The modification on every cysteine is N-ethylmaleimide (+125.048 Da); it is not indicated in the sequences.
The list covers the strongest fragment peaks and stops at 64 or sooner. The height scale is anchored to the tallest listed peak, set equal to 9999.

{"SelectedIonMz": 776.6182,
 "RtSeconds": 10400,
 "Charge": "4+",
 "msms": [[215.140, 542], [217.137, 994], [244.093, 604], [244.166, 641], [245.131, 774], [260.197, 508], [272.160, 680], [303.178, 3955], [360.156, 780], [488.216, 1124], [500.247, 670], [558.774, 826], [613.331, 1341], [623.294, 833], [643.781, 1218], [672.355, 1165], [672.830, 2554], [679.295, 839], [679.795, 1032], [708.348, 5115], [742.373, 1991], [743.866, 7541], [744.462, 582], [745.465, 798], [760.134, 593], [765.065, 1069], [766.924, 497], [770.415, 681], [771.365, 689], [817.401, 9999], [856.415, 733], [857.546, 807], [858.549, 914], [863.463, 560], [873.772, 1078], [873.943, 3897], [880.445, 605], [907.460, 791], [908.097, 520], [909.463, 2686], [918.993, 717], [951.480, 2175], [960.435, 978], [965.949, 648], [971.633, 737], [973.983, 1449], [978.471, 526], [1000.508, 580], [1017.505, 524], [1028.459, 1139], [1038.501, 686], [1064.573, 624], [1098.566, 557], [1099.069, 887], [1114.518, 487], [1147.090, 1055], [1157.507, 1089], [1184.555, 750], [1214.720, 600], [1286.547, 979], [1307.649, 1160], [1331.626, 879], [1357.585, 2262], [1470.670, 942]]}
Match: DRLDLENGDEEALFAAVERPSTEQDQR (0.99)
Modified residues: none | Error: -1.7 ppm | Share of listed intensity explained: 65% | Backbone bonds with an ion: 16 of 26 | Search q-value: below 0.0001
Peak labels:
| m/z | ion |
|---|---|
| 244.093 | EN internal |
| 303.178 | y2 |
| 500.247 | b4 |
| 558.774 | y9(2+) |
| 613.331 | b5 |
| 623.294 | y10(2+) |
| 643.781 | b11(2+) |
| 672.830 | y11(2+) |
| 679.295 | b12(2+) |
| 679.795 | b12(2+) M+1 |
| 708.348 | y12(2+) |
| 742.373 | b6 |
| 743.866 | y13(2+) |
| 817.401 | y14(2+) |
| 856.415 | b7 |
| 873.943 | y15(2+) |
| 909.463 | y16(2+) |
| 960.435 | y8 |
| 973.983 | y17(2+) |
| 1028.459 | b9 |
| 1038.501 | y18(2+) |
| 1157.507 | b10 |
| 1286.547 | b11 |
| 1357.585 | b12 |
| 1470.670 | b13 |

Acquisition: Organism of origin: Drosophila melanogaster. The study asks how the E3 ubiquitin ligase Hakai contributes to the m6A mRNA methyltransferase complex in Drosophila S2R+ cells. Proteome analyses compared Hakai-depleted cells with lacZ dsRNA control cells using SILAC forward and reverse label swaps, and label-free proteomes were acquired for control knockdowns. Conditions of this sample: strain: S2R+; material: cells; genotype: control knockdown (lacZ dsRNA). The proteins had been digested by trypsin. Fragmentation: HCD; instrument: Q Exactive Plus.